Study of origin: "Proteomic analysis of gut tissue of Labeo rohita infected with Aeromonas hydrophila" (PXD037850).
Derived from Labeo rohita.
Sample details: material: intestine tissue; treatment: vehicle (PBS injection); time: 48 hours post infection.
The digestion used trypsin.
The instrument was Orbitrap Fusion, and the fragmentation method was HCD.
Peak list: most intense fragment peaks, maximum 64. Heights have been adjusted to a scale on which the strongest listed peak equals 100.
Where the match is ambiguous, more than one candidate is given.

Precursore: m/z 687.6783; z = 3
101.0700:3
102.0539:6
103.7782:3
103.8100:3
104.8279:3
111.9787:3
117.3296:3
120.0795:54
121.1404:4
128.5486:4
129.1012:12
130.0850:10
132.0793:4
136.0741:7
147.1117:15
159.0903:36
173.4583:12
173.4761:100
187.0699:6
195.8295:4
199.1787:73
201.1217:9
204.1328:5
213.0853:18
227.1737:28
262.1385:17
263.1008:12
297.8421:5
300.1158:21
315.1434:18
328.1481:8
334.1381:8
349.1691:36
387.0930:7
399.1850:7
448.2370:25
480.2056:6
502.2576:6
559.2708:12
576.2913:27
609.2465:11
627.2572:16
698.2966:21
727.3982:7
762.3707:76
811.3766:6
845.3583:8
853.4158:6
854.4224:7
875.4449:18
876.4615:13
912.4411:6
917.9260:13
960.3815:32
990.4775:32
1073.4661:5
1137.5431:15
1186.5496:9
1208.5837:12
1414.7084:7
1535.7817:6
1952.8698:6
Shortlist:
1. LLPDSPTEAFDIWQVSDK, probability 99%
Error: +1.4 ppm; Share of listed intensity explained: 67%; Cleavages seen: 11 of 17; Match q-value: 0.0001; Precursor neutral mass: 2060.013 Da
Fragment assignments: 101.0700 -> Q immonium, 102.0539 -> E immonium, 120.0795 -> F immonium, 129.1012 -> y1-H2O+, 130.0850 -> y1-NH3+, 147.1117 -> y1+, 159.0903 -> W immonium, 199.1787 -> a2+, 213.0853 -> int PD, 227.1737 -> b2+, 262.1385 -> y2+, 263.1008 -> int FD, 300.1158 -> int PDS, 315.1434 -> int WQ, 328.1481 -> int PTE, 334.1381 -> int AFD, 349.1691 -> y3+, 399.1850 -> int PTEA, 448.2370 -> y4+, 559.2708 -> y5-NH3+, 576.2913 -> y5+, 627.2572 -> int PDSPTE, 762.3707 -> y6+, 853.4158 -> b8+, 854.4224 -> b8+ isotope, 875.4449 -> y7+, 917.9260 -> y16++, 990.4775 -> y8+, 1137.5431 -> y9+, 1186.5496 -> b11+, 1208.5837 -> y10+